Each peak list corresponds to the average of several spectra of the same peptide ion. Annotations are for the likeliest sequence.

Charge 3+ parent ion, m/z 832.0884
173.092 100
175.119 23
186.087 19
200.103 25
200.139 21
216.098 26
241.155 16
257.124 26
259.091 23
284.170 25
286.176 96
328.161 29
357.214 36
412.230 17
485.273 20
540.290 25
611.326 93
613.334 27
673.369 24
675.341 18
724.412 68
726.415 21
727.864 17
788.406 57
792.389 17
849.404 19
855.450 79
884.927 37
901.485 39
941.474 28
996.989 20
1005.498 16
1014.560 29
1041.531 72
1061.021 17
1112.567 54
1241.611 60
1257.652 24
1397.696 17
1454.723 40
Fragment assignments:
| m/z | ion |
|---|---|
| 173.092 | b2 |
| 186.087 | int(AN) |
| 200.103 | int(AQ) |
| 257.124 | int(QQ) |
| 284.170 | y2 |
| 286.176 | b3 |
| 328.161 | int(AQQ) |
| 357.214 | b4 |
| 412.230 | y3 |
| 485.273 | b5 |
| 540.290 | y4 |
| 611.326 | y5 |
| 613.334 | b6 |
| 724.412 | y6 |
| 726.415 | b7 |
| 727.864 | y13++ |
| 792.389 | y14++ |
| 849.404 | y15++ |
| 855.450 | y7 |
| 884.927 | y16++ |
| 941.474 | y17++ |
| 996.989 | y18-NH3++ |
| 1005.498 | y18++ |
| 1041.531 | y8 |
| 1061.021 | y19-NH3++ |
| 1112.567 | y9 |
| 1241.611 | y10 |
| 1397.696 | y12 |
| 1454.723 | y13 |
Top candidate: TALAQQIANEGGVEAWMIAQQHK
Posterior probability: 99%
Lower-ranked matches: none in contention
PTMs: none
Backbone bonds with an ion: 19 of 22
Source protein: Sulfate adenylyltransferase subunit 1 (cysN, P23845)
Species: Escherichia coli

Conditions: Biological source: Escherichia coli. MS/MS fragmentation: HCD.